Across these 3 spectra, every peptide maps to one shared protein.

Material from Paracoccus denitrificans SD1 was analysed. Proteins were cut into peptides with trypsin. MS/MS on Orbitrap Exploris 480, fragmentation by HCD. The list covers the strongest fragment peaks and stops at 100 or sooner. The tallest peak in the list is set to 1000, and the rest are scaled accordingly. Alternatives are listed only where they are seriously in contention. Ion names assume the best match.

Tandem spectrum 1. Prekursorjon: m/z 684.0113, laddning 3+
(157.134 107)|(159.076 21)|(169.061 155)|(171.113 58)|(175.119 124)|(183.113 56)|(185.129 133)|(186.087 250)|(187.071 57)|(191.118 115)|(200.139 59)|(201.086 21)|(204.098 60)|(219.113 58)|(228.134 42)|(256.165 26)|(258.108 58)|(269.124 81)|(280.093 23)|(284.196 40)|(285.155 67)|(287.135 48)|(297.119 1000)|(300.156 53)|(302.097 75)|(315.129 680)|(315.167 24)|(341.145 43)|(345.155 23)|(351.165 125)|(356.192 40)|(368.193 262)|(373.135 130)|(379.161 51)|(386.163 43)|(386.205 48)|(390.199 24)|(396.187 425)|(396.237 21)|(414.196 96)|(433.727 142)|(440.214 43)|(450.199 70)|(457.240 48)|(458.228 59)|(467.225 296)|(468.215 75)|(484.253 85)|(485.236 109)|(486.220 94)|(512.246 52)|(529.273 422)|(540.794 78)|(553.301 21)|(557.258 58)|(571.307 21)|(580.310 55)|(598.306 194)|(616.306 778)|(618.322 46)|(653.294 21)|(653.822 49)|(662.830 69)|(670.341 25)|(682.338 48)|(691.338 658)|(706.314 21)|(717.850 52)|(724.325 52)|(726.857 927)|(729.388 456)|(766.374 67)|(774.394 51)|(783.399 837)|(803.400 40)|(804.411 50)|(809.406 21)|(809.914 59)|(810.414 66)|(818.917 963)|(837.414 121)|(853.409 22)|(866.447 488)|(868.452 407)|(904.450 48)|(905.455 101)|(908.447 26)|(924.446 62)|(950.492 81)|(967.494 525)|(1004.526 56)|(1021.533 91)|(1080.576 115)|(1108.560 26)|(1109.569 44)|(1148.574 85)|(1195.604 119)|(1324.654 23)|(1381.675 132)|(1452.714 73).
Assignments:
| m/z | ion |
|---|---|
| 175.119 | y1+ |
| 529.273 | y4+ |
| 616.306 | y5+ |
| 729.388 | y6+ |
| 866.447 | y7+ |
| 433.727 | y7++ |
| 967.494 | y8+ |
| 484.253 | y8++ |
| 1080.576 | y9+ |
| 540.794 | y9++ |
| 1195.604 | y10+ |
| 598.306 | y10++ |
| 1324.654 | y11+ |
| 662.830 | y11++ |
| 1381.675 | y12+ |
| 691.338 | y12++ |
| 1452.714 | y13+ |
| 726.857 | y13++ |
| 783.399 | y14++ |
| 818.917 | y15++ |
| 868.452 | y16++ |
| 187.071 | b2+ |
| 315.129 | b3+ |
| 414.196 | b4+ |
| 485.236 | b5+ |
| 809.914 | b16++ |
| 512.246 | y4-NH3+ |
| 356.192 | y6-H2O++ |
| 653.822 | y11-H2O++ |
| 682.338 | y12-H2O++ |
| 717.850 | y13-H2O++ |
| 774.394 | y14-H2O++ |
| 169.061 | b2-H2O+ |
| 297.119 | b3-H2O+ |
| 396.187 | b4-H2O+ |
| 467.225 | b5-H2O+ |
| 580.310 | b6-H2O+ |
| 837.414 | b9-H2O+ |
| 159.076 | a2+ |
| 287.135 | a3+ |
| 386.205 | a4+ |
| 457.240 | a5+ |
| 157.134 | internal AL-CO |
| 171.113 | internal VA |
| 185.129 | internal AL |
| 186.087 | internal GQ |
| 200.139 | internal QV-CO |
| 228.134 | internal QV |
| 256.165 | internal ALA |
| 258.108 | internal QE |
| 284.196 | internal VAL |
| 285.155 | internal GQV |
| 302.097 | internal GED |
| 373.135 | internal AGED |
| 810.414 | b16++ M+1 |
Candidate: EGQVALAGEDITHLSPQER
Confidence in the match: firm

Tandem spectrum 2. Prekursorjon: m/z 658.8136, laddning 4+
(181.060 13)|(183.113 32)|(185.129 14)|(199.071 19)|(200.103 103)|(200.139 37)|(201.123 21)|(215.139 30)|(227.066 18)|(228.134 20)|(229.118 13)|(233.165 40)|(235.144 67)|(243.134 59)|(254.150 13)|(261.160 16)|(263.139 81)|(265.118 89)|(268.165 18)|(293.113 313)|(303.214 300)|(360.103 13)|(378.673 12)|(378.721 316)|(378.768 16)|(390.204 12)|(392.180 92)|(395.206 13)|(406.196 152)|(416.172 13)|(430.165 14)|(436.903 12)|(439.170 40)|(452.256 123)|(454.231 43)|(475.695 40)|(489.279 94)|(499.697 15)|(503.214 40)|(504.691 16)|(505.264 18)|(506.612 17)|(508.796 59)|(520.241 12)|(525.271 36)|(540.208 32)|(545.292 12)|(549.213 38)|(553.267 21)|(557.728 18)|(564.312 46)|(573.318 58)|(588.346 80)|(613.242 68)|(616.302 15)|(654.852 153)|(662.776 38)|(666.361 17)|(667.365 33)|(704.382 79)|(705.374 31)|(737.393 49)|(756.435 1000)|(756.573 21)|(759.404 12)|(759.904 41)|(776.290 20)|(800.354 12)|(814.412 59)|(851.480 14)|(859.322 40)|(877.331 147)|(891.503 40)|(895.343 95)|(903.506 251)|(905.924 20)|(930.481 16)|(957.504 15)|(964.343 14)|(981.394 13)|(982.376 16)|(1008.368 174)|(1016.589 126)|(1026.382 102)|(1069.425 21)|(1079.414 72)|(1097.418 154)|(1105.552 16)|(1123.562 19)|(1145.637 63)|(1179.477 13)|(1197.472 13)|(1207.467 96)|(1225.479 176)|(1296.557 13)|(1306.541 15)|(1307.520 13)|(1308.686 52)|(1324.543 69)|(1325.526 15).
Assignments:
| m/z | ion |
|---|---|
| 303.214 | y2+ |
| 489.279 | y4+ |
| 588.346 | y5+ |
| 756.435 | y7+ |
| 378.721 | y7++ |
| 903.506 | y8+ |
| 452.256 | y8++ |
| 1016.589 | y9+ |
| 508.796 | y9++ |
| 1145.637 | y10+ |
| 573.318 | y10++ |
| 1308.686 | y11+ |
| 654.852 | y11++ |
| 436.903 | y11+++ |
| 704.382 | y12++ |
| 360.103 | b3+ |
| 895.343 | b7+ |
| 1026.382 | b8+ |
| 1097.418 | b9+ |
| 549.213 | b9++ |
| 1225.479 | b10+ |
| 613.242 | b10++ |
| 1324.543 | b11+ |
| 662.776 | b11++ |
| 564.312 | y10-H2O++ |
| 759.404 | y13-H2O++ |
| 759.904 | y13-NH3++ |
| 227.066 | b2-H2O+ |
| 776.290 | b6-H2O+ |
| 877.331 | b7-H2O+ |
| 439.170 | b7-H2O++ |
| 1008.368 | b8-H2O+ |
| 504.691 | b8-H2O++ |
| 1079.414 | b9-H2O+ |
| 540.208 | b9-H2O++ |
| 1207.467 | b10-H2O+ |
| 1306.541 | b11-H2O+ |
| 1307.520 | b11-NH3+ |
| 1069.425 | a9+ |
| 1296.557 | a11+ |
| 200.103 | internal AQ |
| 200.139 | internal QV-CO |
| 215.139 | internal EL-CO |
| 228.134 | internal QV |
| 233.165 | internal LF-CO |
| 235.144 | internal VY-CO |
| 243.134 | internal EL |
| 261.160 | internal LF |
| 263.139 | internal VY |
| 265.118 | internal YE-CO |
| 268.165 | internal PAV |
| 293.113 | internal YE |
| 390.204 | internal ELF |
| 392.180 | internal VYE |
| 406.196 | internal YEL |
| 454.231 | internal PAVAD |
| 505.264 | internal VYEL |
| 520.241 | internal QVYE |
| 553.267 | internal YELF |
Candidate: EDDYRDTMAQVYELFPAVADKR
Confidence in the match: firm

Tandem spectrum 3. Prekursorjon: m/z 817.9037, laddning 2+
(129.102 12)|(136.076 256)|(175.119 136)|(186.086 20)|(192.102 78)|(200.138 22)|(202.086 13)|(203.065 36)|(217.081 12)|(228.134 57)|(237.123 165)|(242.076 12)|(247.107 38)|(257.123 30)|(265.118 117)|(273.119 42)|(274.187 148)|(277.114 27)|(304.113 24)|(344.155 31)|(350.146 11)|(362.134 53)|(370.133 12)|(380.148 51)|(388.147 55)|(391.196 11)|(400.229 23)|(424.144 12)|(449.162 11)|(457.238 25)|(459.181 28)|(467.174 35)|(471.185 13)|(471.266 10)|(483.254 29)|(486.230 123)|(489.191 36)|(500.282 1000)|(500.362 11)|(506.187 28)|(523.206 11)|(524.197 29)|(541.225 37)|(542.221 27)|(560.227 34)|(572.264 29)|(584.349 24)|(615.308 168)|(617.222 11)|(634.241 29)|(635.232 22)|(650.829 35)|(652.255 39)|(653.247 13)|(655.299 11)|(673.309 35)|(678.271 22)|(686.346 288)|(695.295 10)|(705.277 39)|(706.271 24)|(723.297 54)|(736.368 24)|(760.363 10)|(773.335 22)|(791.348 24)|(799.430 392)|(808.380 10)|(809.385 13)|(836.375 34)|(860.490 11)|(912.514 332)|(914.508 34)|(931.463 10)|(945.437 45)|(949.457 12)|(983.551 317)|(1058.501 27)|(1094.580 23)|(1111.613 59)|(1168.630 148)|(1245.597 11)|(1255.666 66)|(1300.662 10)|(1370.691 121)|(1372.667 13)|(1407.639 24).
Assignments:
| m/z | ion |
|---|---|
| 175.119 | y1+ |
| 274.187 | y2+ |
| 500.282 | y4+ |
| 615.308 | y5+ |
| 686.346 | y6+ |
| 799.430 | y7+ |
| 912.514 | y8+ |
| 983.551 | y9+ |
| 1111.613 | y10+ |
| 1168.630 | y11+ |
| 1255.666 | y12+ |
| 1370.691 | y13+ |
| 736.368 | y14++ |
| 265.118 | b2+ |
| 380.148 | b3+ |
| 467.174 | b4+ |
| 524.197 | b5+ |
| 652.255 | b6+ |
| 723.297 | b7+ |
| 836.375 | b8+ |
| 949.457 | b9+ |
| 483.254 | y4-NH3+ |
| 1094.580 | y10-NH3+ |
| 247.107 | b2-H2O+ |
| 362.134 | b3-H2O+ |
| 449.162 | b4-H2O+ |
| 506.187 | b5-H2O+ |
| 634.241 | b6-H2O+ |
| 635.232 | b6-NH3+ |
| 705.277 | b7-H2O+ |
| 706.271 | b7-NH3+ |
| 237.123 | a2+ |
| 695.295 | a7+ |
| 808.380 | a8+ |
| 809.385 | precursor-NH3++ |
| 186.086 | internal GQ |
| 203.065 | internal DS |
| 217.081 | internal TD |
| 257.123 | internal GQA |
| 273.119 | internal SGQ |
| 304.113 | internal TDS |
| 344.155 | internal SGQA |
| 388.147 | internal DSGQ |
| 136.076 | Y immonium |
Candidate: YTDSGQALLADPEVR
Confidence in the match: firm

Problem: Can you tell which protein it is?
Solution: Amino acid/amide ABC transporter ATP-binding protein 2, HAAT family (Pden_3930, A1B902).

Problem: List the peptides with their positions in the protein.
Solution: EGQVALAGEDITHLSPQER (59-77), EDDYRDTMAQVYELFPAVADKR (109-130), YTDSGQALLADPEVR (216-230).

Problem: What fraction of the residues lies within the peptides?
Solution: Of 236 residues, they cover 56 (24%).